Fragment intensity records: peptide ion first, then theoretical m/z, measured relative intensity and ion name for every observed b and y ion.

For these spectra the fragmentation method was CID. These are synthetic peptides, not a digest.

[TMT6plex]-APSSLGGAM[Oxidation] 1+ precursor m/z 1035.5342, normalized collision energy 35
301.207 50 b1
351.133 20 y4
398.260 10 b2
464.217 20 y5
485.292 60 b3
551.249 20 y6
572.324 160 b4
638.281 10 y7
685.408 400 b5
735.334 939 y8
742.430 240 b6
799.451 260 b7
870.488 999 b8

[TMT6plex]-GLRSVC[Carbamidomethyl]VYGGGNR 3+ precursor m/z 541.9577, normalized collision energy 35
175.119 170 y1
230.617 110 y5^2
278.692 210 b3^2
287.192 70 b1
289.162 20 y2
312.148 90 y6^2
322.208 170 b4^2
346.183 20 y3
371.742 70 b5^2
400.276 120 b2
403.205 170 y4
441.698 120 y8^2
451.758 430 b6^2
460.226 629 y5
491.232 60 y9^2
501.292 410 b7^2
534.748 20 y10^2
556.377 30 b3
582.823 669 b8^2
611.334 440 b9^2
612.799 40 y11^2
623.290 879 y6
639.845 769 b10^2
643.409 20 b4
668.356 709 b11^2
669.341 380 y12^2
722.358 290 y7
725.377 999 b12^2
742.477 30 b5
882.389 130 y8
902.508 20 b6
981.457 90 y9
1001.576 30 b7
1068.489 70 y10

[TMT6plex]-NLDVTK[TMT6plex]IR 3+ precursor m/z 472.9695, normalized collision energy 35
175.119 20 y1
344.213 10 b1
423.292 999 y5^2
457.297 10 b2
537.348 10 y7^2
565.353 70 b6^2
572.324 390 b3
621.895 120 b7^2
671.393 20 b4

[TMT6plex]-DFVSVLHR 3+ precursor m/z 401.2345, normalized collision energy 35
156.593 40 y2^2
175.119 110 y1
213.135 170 y3^2
262.669 160 y4^2
306.185 480 y5^2
312.178 490 y2
345.197 70 b1
355.719 20 y6^2
425.262 999 y3
429.253 30 y7^2
492.266 589 b2
514.292 120 b7^2
524.330 300 y4
591.334 470 b3
611.362 539 y5
678.366 300 b4
777.434 200 b5
890.518 40 b6

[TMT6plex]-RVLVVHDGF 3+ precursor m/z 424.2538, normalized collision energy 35
166.086 231 y1
223.108 154 y2
338.135 77 y3
349.250 51 b4^2
386.271 26 b1
398.784 538 b5^2
467.313 923 b6^2
524.827 999 b7^2
553.338 666 b8^2
574.262 26 y5
796.561 77 b5

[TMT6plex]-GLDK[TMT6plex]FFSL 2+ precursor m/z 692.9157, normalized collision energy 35
287.192 80 b1
400.276 70 b2
436.784 230 b4^2
510.318 270 b5^2
515.303 999 b3
583.852 879 b6^2
627.368 569 b7^2
870.529 759 y5
872.561 160 b4
985.556 90 y6
1019.629 20 b5
1098.640 50 y7

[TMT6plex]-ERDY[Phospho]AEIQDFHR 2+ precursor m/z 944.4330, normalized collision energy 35
312.178 30 y2
359.213 120 b1
408.212 10 y6^2
459.246 999 y3
515.314 120 b2
537.229 30 b6^2
574.273 120 y4
593.771 30 b7^2
629.766 70 y9^2
630.341 470 b3
657.800 90 b8^2
687.280 40 y10^2
702.332 170 y5
715.314 130 b9^2
765.330 160 y11^2
788.848 80 b10^2
815.416 370 y6
857.377 240 b11^2
873.371 330 b4
944.458 20 y7
1015.496 50 y8
1073.450 300 b6
1186.534 130 b7
1258.525 470 y9
1314.593 150 b8
1373.552 110 y10
1429.620 979 b9
1529.653 110 y11
1576.688 70 b10
1713.747 220 b11

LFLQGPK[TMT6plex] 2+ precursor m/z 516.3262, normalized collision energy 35
261.160 260 b2
329.708 120 y4^2
374.244 200 b3
376.276 120 y1
386.250 759 y5^2
459.784 90 y6^2
473.328 569 y2
502.302 490 b4
530.350 999 y3
559.324 250 b5
656.377 30 b6
658.409 320 y4
771.493 80 y5

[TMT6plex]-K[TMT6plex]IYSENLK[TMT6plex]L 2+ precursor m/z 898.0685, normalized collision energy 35
489.360 170 y2
587.428 410 b1
597.350 70 b6^2
602.444 90 y3
604.858 10 y8^2
653.892 30 b7^2
700.512 230 b2
716.487 250 y4
832.521 999 b8^2
845.529 70 y5
863.576 160 b3
932.561 200 y6
950.608 60 b4
1079.650 230 b5
1095.625 340 y7
1193.693 180 b6
1208.709 390 y8
1306.777 190 b7

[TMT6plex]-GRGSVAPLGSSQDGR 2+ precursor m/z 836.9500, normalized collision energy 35
427.756 20 b7^2
443.293 40 b2
475.226 20 y4
484.298 10 b8^2
500.314 10 b3
562.258 20 y5
587.346 20 b4
599.841 10 b11^2
615.807 10 y13^2
649.290 30 y6
663.870 20 b12^2
686.415 60 b5
693.858 10 y14^2
706.311 30 y7
721.383 330 b13^2
749.894 100 b14^2
757.452 110 b6
819.396 500 y8
916.448 100 y9
967.589 40 b8
987.485 60 y10
1024.610 40 b9
1086.554 10 y11
1111.642 20 b10
1173.586 20 y12
1230.607 120 y13
1326.733 30 b12
1441.760 999 b13
1498.781 60 b14

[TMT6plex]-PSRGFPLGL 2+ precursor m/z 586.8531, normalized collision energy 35
189.123 47 y2
302.207 35 y3
314.192 71 b4^2
387.727 282 b5^2
399.260 364 y4
414.255 270 b2
436.253 635 b6^2
492.795 999 b7^2
521.306 494 b8^2
546.329 59 y5
570.356 176 b3
627.378 59 b4
759.451 47 y7
774.446 388 b5
846.483 59 y8
871.499 35 b6
984.583 118 b7
1041.604 59 b8

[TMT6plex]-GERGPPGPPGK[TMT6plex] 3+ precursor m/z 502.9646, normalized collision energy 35
265.679 125 y3^2
287.192 200 b1
314.205 475 y4^2
315.182 125 b4^2
363.708 75 b5^2
376.276 175 y1
391.242 100 y6^2
412.235 100 b6^2
416.234 150 b2
433.297 275 y2
439.768 450 y7^2
440.746 500 b7^2
489.272 450 b8^2
530.350 999 y3
537.798 50 b9^2
546.330 225 y9^2
566.309 50 b10^2
572.335 150 b3
610.851 25 y10^2
627.403 524 y4
629.357 125 b4
684.424 275 y5
781.477 200 y6
878.530 50 y7
880.484 100 b7
935.551 75 y8

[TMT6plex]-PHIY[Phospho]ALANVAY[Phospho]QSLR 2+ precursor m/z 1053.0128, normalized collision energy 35
577.366 10 b3
817.360 20 y6
891.433 10 b5
916.429 20 y7
1004.517 999 b6
1030.472 40 y8
1075.554 10 b7
1101.509 10 y9
1189.597 10 b8
1285.630 10 y11
1288.665 20 b9